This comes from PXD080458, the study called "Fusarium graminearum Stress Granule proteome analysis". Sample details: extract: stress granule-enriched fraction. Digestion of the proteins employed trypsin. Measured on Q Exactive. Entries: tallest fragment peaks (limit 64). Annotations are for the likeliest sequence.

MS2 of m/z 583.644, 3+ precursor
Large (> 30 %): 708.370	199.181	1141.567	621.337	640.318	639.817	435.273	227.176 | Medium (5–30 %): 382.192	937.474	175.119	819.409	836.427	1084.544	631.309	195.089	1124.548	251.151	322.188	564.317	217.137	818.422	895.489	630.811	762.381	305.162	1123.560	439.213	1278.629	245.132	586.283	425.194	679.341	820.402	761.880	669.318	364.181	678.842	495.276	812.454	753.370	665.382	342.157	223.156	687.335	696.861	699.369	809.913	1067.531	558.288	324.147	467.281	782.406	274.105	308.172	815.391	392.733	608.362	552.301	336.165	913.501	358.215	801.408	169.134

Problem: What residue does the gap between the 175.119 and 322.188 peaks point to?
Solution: Difference 147.069, in line with phenylalanine (F) (residue mass 147.068).

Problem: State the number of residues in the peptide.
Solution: It has 15 residues.

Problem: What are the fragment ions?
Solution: 175.119 y1 +R, 322.188 y2 +F, 435.273 y3 +L, 564.317 y4 +E, 621.337 y5 +G, 708.370 y6 +S, 836.427 y7 +Q, 937.474 y8 +T, 1084.544 y9 +F, 1141.567 y10 +G, 1278.629 y11 +H, 639.817 y11 2+, 761.880 y13 2+ +ML, 818.422 y14 2+ +L, 227.176 b2 +IL, 358.215 b3 +M, 608.362 b5 +LH, 665.382 b6 +G, 812.454 b7 +F, 913.501 b8 +T, 305.162 y2-NH3, 819.409 y7-NH3, 1123.560 y10-H2O, 1124.548 y10-NH3, 630.811 y11-H2O 2+, 631.309 y11-NH3 2+, 753.370 y13-NH3 2+, 809.913 y14-NH3 2+, 895.489 b8-H2O, 199.181 a2, 195.089 int HG, 217.137 int LM-CO, 223.156 int LH-CO, 245.132 int LM, 251.151 int LH, 274.105 int SGE, 308.172 int LHG, 342.157 int HGF, 382.192 int MLH, 439.213 int MLHG, 495.276 int LMLH, 640.318 y11 2+ iso1, 762.381 y13 2+ iso1

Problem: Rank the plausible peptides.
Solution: ILMLHGFTQSGELFR
Probability correct: 99%

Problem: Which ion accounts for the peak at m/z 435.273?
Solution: m/z 435.273 = y3; the last 3 residues (LFR), charge 1+.